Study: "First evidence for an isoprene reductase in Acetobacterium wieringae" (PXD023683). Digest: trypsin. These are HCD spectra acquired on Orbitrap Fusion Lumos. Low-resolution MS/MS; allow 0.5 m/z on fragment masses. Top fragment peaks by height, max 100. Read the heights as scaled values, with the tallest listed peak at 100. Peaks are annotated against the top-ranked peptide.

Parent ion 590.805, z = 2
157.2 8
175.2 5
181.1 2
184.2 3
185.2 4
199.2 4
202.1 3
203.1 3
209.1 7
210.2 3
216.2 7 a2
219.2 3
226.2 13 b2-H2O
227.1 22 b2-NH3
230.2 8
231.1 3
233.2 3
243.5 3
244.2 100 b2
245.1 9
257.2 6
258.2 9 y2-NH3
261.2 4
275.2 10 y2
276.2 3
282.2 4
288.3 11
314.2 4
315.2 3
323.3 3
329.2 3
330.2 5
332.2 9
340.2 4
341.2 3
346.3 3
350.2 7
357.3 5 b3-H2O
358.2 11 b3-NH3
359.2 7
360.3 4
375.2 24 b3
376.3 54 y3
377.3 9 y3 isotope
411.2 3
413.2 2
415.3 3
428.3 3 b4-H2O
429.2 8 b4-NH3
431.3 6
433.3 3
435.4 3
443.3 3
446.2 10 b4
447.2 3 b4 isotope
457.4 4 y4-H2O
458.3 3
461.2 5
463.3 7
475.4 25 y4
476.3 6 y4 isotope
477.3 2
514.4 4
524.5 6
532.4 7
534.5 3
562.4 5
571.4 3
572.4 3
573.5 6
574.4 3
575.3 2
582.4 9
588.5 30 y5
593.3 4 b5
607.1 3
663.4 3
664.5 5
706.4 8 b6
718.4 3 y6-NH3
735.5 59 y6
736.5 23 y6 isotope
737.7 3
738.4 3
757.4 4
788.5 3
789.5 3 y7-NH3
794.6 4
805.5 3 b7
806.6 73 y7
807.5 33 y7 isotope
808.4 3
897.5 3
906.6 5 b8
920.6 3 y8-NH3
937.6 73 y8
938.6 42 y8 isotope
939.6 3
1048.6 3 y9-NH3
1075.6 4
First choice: DQMAFLVTQK
Conf.: confident, 99%
Other candidates: none in contention
Mods: none | Calculated monoisotopic mass: 1179.5958 Da | Matched intensity: 71% | Measured neutral mass: 1179.595 Da